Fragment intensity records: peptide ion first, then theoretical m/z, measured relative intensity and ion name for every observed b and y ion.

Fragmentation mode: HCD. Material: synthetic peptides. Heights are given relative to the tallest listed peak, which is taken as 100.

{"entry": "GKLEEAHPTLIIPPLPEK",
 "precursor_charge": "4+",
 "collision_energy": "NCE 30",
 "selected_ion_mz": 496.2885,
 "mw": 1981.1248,
 "peaks": [[1189.66,14,"b(11)"],[1076.57,12,"b(10)"],[963.49,2,"b(9)"],[765.39,15,"b(7)"],[680.40,99,"y(6)"],[651.87,25,"b(12)++"],[628.33,4,"b(6)"],[595.33,77,"b(11)++"],[583.34,57,"y(5)"],[538.79,86,"b(10)++"],[486.29,8,"y(4)"],[482.25,25,"b(9)++"],[428.25,1,"b(4)"],[383.20,5,"b(7)++"],[373.21,67,"y(3)"],[340.70,100,"y(6)++"],[299.21,2,"b(3)"],[292.18,6,"y(5)++"],[276.16,4,"y(2)"],[187.11,2,"y(3)++"],[186.12,14,"b(2)"],[147.11,11,"y(1)"]]}

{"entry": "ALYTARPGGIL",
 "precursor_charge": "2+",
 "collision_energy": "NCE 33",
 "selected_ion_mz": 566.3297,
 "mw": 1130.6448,
 "peaks": [[1060.61,2,"y(10)"],[1000.56,6,"b(10)"],[947.53,100,"y(9)"],[887.47,8,"b(9)"],[784.47,83,"y(8)"],[683.42,39,"y(7)"],[676.38,8,"b(6)"],[612.38,12,"y(6)"],[474.27,2,"y(9)++"],[456.28,14,"y(5)"],[449.24,2,"b(4)"],[348.19,4,"b(3)"],[245.19,2,"y(2)"],[185.13,24,"b(2)"],[132.10,10,"y(1)"]]}

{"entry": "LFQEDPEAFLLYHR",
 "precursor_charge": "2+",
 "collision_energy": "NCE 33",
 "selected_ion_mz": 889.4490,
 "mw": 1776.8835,
 "peaks": [[1517.74,6,"y(12)"],[1389.68,19,"y(11)"],[1260.64,20,"y(10)"],[1145.61,100,"y(9)"],[1048.56,6,"y(8)"],[930.42,2,"b(8)"],[919.51,15,"y(7)"],[848.48,15,"y(6)"],[832.91,2,"y(13)++"],[759.37,1,"y(12)++"],[701.41,12,"y(5)"],[633.29,4,"b(5)"],[630.82,2,"y(10)++"],[588.33,12,"y(4)"],[573.31,9,"y(9)++"],[518.26,3,"b(4)"],[475.24,19,"y(3)"],[389.22,11,"b(3)"],[312.18,12,"y(2)"],[261.16,13,"b(2)"],[175.12,13,"y(1)"]]}

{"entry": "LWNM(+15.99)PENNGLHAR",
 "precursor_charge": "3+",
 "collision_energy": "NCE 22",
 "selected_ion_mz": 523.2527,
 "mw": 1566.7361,
 "peaks": [[1007.50,8,"y(9)"],[727.83,12,"y(12)++"],[634.79,100,"y(11)++"],[577.77,15,"y(10)++"],[561.25,12,"b(4)"],[504.25,62,"y(9)++"],[414.21,8,"b(3)"],[383.21,8,"y(3)"],[300.17,38,"b(2)"]]}

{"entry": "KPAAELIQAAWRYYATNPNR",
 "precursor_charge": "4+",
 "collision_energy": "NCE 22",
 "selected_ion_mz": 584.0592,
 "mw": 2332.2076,
 "peaks": [[974.51,2,"b(17)++"],[922.54,2,"b(9)"],[917.49,6,"b(16)++"],[866.96,19,"b(15)++"],[862.44,4,"y(14)++"],[851.50,8,"b(8)"],[835.41,2,"y(7)"],[831.44,10,"b(14)++"],[805.89,90,"y(13)++"],[749.91,13,"b(13)++"],[741.87,100,"y(12)++"],[723.44,46,"b(7)"],[706.35,54,"y(11)++"],[672.34,12,"y(6)"],[670.83,38,"y(10)++"],[668.38,4,"b(12)++"],[611.99,2,"b(16)+++"],[610.36,94,"b(6)"],[601.31,13,"y(5)"],[578.31,8,"b(15)+++"],[577.79,4,"y(9)++"],[575.29,13,"y(14)+++"],[554.63,4,"b(14)+++"],[537.60,17,"y(13)+++"],[500.26,17,"y(4)"],[497.27,13,"b(5)"],[494.91,2,"y(12)+++"],[461.77,17,"b(9)++"],[445.92,2,"b(12)+++"],[426.25,21,"b(8)++"],[386.21,35,"y(3)"],[362.22,13,"b(7)++"],[305.68,6,"b(6)++"],[301.16,8,"y(5)++"],[250.63,4,"y(4)++"],[193.61,6,"y(3)++"]]}

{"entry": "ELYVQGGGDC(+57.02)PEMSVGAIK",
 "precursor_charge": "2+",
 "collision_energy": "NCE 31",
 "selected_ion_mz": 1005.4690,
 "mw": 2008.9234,
 "peaks": [[1604.74,12,"y(16)"],[1505.67,24,"y(15)"],[1377.61,100,"y(14)"],[1320.59,29,"y(13)"],[1263.57,18,"y(12)"],[1206.55,10,"y(11)"],[1091.52,39,"y(10)"],[1079.45,2,"b(10)"],[931.49,64,"y(9)"],[834.44,4,"y(8)"],[802.87,3,"y(16)++"],[753.34,5,"y(15)++"],[747.37,2,"b(7)"],[705.40,25,"y(7)"],[690.35,2,"b(6)"],[689.31,4,"y(14)++"],[633.32,4,"b(5)"],[574.36,38,"y(6)"],[546.26,6,"y(10)++"],[505.27,13,"b(4)"],[487.32,18,"y(5)"],[466.25,2,"y(9)++"],[406.20,81,"b(3)"],[388.26,48,"y(4)"],[331.23,7,"y(3)"],[260.20,14,"y(2)"],[243.13,100,"b(2)"],[147.11,13,"y(1)"]]}

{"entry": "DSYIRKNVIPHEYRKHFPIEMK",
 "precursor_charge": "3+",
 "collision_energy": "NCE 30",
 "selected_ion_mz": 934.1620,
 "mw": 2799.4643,
 "peaks": [[1262.17,50,"b(20)++"],[1197.65,17,"b(19)++"],[1092.58,83,"b(17)++"],[1089.61,33,"b(9)"],[1019.54,50,"y(16)++"],[1019.04,33,"b(16)++"],[950.51,33,"b(15)++"],[886.47,17,"b(14)++"],[856.44,50,"y(13)++"],[764.40,33,"y(6)"],[674.86,33,"y(10)++"],[617.33,100,"y(5)"],[407.20,33,"y(3)"],[278.15,83,"y(2)"],[147.11,50,"y(1)"]]}

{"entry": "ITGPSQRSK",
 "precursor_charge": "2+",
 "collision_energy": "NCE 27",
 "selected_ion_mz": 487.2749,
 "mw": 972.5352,
 "peaks": [[860.46,26,"y(8)"],[759.41,75,"y(7)"],[740.40,1,"b(7)"],[702.39,17,"y(6)"],[605.34,6,"y(5)"],[518.30,2,"y(4)"],[430.73,89,"y(8)++"],[390.25,3,"y(3)"],[380.21,100,"y(7)++"],[351.70,19,"y(6)++"],[234.14,1,"y(2)"],[215.14,26,"b(2)"],[147.11,8,"y(1)"]]}

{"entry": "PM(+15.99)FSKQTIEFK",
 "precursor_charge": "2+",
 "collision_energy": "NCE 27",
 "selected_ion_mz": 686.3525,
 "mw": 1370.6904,
 "peaks": [[1274.64,5,"y(10)"],[1225.59,10,"b(10)"],[1127.61,81,"y(9)"],[1078.52,43,"b(9)"],[980.54,29,"y(8)"],[949.48,16,"b(8)"],[893.51,15,"y(7)"],[836.40,7,"b(7)"],[765.41,16,"y(6)"],[735.35,5,"b(6)"],[637.83,52,"y(10)++"],[637.36,13,"y(5)"],[613.30,17,"b(10)++"],[607.29,10,"b(5)"],[564.31,13,"y(9)++"],[539.77,8,"b(9)++"],[536.31,10,"y(4)"],[479.20,10,"b(4)"],[423.22,23,"y(3)"],[392.16,17,"b(3)"],[294.18,100,"y(2)"],[245.10,74,"b(2)"],[147.11,29,"y(1)"]]}

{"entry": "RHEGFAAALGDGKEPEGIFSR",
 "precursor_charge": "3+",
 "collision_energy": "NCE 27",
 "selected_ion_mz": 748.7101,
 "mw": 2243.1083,
 "peaks": [[1291.63,10,"y(12)"],[1125.54,20,"b(11)"],[953.50,20,"b(9)"],[934.46,40,"y(8)"],[840.41,30,"b(8)"],[805.42,100,"y(7)"],[720.35,80,"b(14)++"],[655.83,30,"b(13)++"],[646.32,10,"y(12)++"],[560.29,30,"y(10)++"],[420.71,20,"b(8)++"],[385.19,10,"b(7)++"]]}

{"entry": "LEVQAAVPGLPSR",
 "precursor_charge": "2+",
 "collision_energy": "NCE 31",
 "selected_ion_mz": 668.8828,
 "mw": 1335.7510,
 "peaks": [[1094.63,6,"y(11)"],[995.56,17,"y(10)"],[867.50,35,"y(9)"],[796.47,32,"y(8)"],[725.43,20,"y(7)"],[711.40,4,"b(7)"],[626.36,100,"y(6)"],[612.34,9,"b(6)"],[541.30,5,"b(5)"],[529.31,3,"y(5)"],[470.26,4,"b(4)"],[359.20,9,"y(3)"],[342.20,7,"b(3)"],[313.68,2,"y(6)++"],[243.13,36,"b(2)"],[175.12,6,"y(1)"]]}

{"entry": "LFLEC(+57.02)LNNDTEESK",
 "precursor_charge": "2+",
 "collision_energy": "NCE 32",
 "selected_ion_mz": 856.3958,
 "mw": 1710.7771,
 "peaks": [[1451.63,14,"y(12)"],[1338.55,23,"y(11)"],[1209.51,29,"y(10)"],[1049.47,20,"y(9)"],[936.39,33,"y(8)"],[822.35,15,"y(7)"],[726.32,1,"y(12)++"],[708.30,13,"y(6)"],[663.32,3,"b(5)"],[605.26,5,"y(10)++"],[593.28,20,"y(5)"],[503.29,6,"b(4)"],[492.23,9,"y(4)"],[374.24,15,"b(3)"],[363.19,10,"y(3)"],[261.16,100,"b(2)"],[234.14,18,"y(2)"],[147.11,5,"y(1)"]]}

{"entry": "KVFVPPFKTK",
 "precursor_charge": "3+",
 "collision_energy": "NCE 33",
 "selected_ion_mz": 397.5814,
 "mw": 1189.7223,
 "peaks": [[816.50,1,"y(7)"],[717.43,60,"y(6)"],[620.38,100,"y(5)"],[571.36,5,"b(5)"],[523.32,33,"y(4)"],[474.31,57,"b(4)"],[376.26,31,"y(3)"],[375.24,22,"b(3)"],[359.22,41,"y(6)++"],[310.69,15,"y(5)++"],[248.16,27,"y(2)"],[228.17,6,"b(2)"],[147.11,16,"y(1)"]]}